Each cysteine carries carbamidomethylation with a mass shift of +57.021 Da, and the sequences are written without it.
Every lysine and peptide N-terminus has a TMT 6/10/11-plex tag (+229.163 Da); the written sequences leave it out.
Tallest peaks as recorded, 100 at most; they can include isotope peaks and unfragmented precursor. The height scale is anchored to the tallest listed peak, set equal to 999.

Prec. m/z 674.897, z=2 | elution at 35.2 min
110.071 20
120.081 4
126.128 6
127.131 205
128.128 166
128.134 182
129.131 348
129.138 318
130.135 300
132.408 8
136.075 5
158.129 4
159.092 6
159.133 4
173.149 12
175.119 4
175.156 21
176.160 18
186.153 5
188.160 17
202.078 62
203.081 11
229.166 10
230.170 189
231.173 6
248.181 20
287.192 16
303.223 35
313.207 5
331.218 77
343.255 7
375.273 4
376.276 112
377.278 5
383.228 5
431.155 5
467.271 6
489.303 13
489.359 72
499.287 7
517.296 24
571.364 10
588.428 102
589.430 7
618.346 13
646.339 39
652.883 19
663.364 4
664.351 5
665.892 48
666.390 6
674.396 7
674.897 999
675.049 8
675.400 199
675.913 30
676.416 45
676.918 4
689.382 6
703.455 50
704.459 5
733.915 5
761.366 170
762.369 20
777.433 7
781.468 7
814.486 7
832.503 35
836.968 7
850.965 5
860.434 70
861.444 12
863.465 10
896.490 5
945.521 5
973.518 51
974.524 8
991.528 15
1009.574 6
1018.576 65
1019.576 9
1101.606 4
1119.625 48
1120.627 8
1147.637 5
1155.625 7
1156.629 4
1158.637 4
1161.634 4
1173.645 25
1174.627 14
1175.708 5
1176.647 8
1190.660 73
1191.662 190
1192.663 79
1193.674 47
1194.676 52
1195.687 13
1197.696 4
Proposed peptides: {"TWEDVLK": "almost certain, 99%"}
Formula: C57[13C]8H103N11[15N]2O17
Cleavages seen: 6 of 6
Precursor neutral mass: 1347.779 Da
Residues whose order the peaks leave open: none
Ions assigned: 376.28 y1 +K; 489.36 y2 +L; 588.43 y3 +V; 703.46 y4 +D; 832.50 y5 +E; 1018.58 y6 +W; 331.22 b1 +T; 517.30 b2 +W; 646.34 b3 +E; 761.37 b4 +D; 860.43 b5 +V; 973.52 b6 +L; 814.49 y5-H2O; 499.29 b2-H2O; 303.22 a1; 489.30 a2; 618.35 a3; 945.52 a6; 665.89 prec-H2O(2+); 674.90 prec(2+); 431.16 int WED; 159.09 imm W; 230.17 intact tag; 126.13 tag reporter; 127.13 tag reporter; 128.13 tag reporter; 128.13 tag reporter; 129.13 tag reporter; 129.14 tag reporter; 130.14 tag reporter; 231.17 intact tag 13C; 377.28 y1 13C; 589.43 y3 13C; 666.39 prec-H2O(2+) 13C; 675.40 prec(2+) 13C; 704.46 y4 13C; 762.37 b4 13C; 861.44 b5 13C; 974.52 b6 13C; 1019.58 y6 13C

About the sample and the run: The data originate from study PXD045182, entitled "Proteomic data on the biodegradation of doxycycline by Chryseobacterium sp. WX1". Sample origin: Chryseobacterium sp. P567. Sample details: strain: WX1; material: cells; time: 24 h; medium: doxycycline degradation medium. Digestion of the proteins employed trypsin. Instrument = Orbitrap Exploris 480; fragmentation = HCD.